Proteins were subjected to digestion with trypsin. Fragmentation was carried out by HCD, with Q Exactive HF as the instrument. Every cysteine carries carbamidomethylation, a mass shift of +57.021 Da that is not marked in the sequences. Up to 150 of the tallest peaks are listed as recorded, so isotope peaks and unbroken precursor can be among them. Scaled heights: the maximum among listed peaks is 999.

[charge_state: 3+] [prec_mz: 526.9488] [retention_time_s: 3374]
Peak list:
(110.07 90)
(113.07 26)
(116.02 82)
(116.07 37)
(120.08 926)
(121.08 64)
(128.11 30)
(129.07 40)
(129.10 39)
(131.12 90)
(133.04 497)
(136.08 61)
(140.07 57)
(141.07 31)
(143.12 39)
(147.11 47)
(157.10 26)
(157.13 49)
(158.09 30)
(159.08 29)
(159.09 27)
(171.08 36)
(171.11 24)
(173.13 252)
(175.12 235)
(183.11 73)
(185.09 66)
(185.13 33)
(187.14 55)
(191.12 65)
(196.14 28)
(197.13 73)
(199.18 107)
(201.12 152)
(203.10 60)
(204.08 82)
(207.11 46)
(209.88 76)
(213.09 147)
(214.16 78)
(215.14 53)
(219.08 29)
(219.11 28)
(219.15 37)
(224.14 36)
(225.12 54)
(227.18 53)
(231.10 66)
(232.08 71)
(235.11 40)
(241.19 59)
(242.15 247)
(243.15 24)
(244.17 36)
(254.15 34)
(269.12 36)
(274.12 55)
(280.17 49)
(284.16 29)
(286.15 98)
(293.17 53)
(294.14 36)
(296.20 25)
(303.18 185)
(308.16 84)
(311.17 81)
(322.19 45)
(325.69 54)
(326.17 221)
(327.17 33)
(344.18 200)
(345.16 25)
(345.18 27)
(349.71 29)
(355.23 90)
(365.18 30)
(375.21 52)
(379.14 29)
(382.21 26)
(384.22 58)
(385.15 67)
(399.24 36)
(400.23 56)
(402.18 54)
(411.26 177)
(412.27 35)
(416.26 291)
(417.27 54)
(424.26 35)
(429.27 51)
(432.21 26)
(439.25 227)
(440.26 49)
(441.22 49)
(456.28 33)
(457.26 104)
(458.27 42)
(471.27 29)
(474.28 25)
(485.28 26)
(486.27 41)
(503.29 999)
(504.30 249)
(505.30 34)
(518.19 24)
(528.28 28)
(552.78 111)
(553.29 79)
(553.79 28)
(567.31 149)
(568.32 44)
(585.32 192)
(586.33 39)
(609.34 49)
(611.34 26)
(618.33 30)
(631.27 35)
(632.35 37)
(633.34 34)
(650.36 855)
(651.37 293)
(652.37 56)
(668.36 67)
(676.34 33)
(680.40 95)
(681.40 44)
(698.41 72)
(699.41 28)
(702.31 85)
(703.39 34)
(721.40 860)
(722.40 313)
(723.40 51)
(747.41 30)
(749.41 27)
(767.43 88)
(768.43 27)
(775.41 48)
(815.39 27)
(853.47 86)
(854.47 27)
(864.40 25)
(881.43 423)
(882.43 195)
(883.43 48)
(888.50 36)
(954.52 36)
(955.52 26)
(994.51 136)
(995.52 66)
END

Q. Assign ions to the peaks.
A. 120.08 imm(F), 121.08 imm(F) isotope, 133.04 imm(C(cam)), 158.09 y1-NH3, 173.13 int SL-CO, 175.12 y1, 183.11 int SL-H2O, 187.14 int TL-CO, 191.12 int AF-CO, 197.13 int TL-H2O, 199.18 int LI-CO, 201.12 int SL, 203.10 a2, 204.08 int CA-CO, 207.11 int FS-CO, 213.09 b2-H2O, 214.16 int IQ-CO, 215.14 int TL, 219.11 int AF, 227.18 int LI, 231.10 b2, 232.08 int CA, 235.11 int FS, 242.15 int IQ, 243.15 int IQ isotope, 274.12 int LC, 286.15 y2-NH3, 303.18 y2, 325.69 y5^2, 326.17 b3-H2O, 327.17 b3-H2O isotope, 344.18 b3, 345.16 int LCA, 345.18 b3 isotope, 355.23 int LIQ, 379.14 int CAF, 399.24 y3-NH3, 402.18 int QLC, 416.26 y3, 417.27 y3 isotope, 429.27 a4, 432.21 y7-H2O^2, 439.25 b4-H2O, 440.26 b4-H2O isotope, 441.22 y7^2, 456.28 int TLIQ, 457.26 b4, 458.27 b4 isotope, 485.28 y4-H2O, 486.27 y4-NH3, 503.29 y4, 504.30 y4 isotope, 505.30 y4 2nd isotope, 552.78 y9-H2O^2, 553.29 y9-H2O^2 isotope, 553.79 y9-H2O^2 2nd isotope, 567.31 b5-H2O, 568.32 b5-H2O isotope, 585.32 b5, 618.33 y10^2, 632.35 y5-H2O, 633.34 y5-NH3, 650.36 y5, 651.37 y5 isotope, 652.37 y5 2nd isotope, 680.40 b6-H2O, 681.40 b6-H2O isotope, 698.41 b6, 699.41 b6 isotope, 703.39 y6-H2O, 721.40 y6, 722.40 y6 isotope, 723.40 y6 2nd isotope, 864.40 y7-NH3, 881.43 y7, 882.43 y7 isotope, 883.43 y7 2nd isotope, 994.51 y8, 995.52 y8 isotope

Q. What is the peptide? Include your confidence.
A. ETLIQLCAFSLQR
How sure: 99%

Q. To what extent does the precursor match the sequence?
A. Theoretical m/z = 526.9485, thus error = +0.6 ppm.

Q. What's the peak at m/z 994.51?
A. The ion y8 gives the peak at m/z 994.51; it corresponds to the last 8 residues (LCAFSLQR), charge 1+.

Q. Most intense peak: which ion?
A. It is y4 at m/z 503.29: the last 4 residues (SLQR), charge 1+.